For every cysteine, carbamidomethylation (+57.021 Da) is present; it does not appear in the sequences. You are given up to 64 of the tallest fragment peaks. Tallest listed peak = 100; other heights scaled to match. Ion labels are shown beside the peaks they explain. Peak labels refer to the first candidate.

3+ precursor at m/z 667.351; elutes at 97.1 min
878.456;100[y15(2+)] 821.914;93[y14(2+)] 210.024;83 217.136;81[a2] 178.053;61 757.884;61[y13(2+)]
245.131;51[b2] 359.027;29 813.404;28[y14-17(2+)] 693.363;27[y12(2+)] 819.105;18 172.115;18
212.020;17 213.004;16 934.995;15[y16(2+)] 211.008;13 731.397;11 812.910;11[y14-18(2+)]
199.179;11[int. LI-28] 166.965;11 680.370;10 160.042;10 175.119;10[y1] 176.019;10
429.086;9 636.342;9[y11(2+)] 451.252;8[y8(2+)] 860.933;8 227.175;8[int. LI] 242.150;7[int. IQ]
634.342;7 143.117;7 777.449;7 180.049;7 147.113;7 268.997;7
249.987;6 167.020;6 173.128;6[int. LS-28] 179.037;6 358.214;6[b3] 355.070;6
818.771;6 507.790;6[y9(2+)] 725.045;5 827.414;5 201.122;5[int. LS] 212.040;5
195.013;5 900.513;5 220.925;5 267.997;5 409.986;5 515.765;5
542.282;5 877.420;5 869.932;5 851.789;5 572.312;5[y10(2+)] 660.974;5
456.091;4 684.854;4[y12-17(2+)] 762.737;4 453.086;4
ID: MLIQENQELGRQLSQGR (confidence 99%)
Modified residues: none
Calculated monoisotopic mass: 1999.0269 Da
Cleavages seen: 10 of 16
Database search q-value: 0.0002
Neutral mass: 1999.031 Da
Order not shown by the fragments: G10-G16

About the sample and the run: Species listed for the study: Homo sapiens and Mus musculus. The proteins had been digested by trypsin. These spectra were measured on Q Exactive.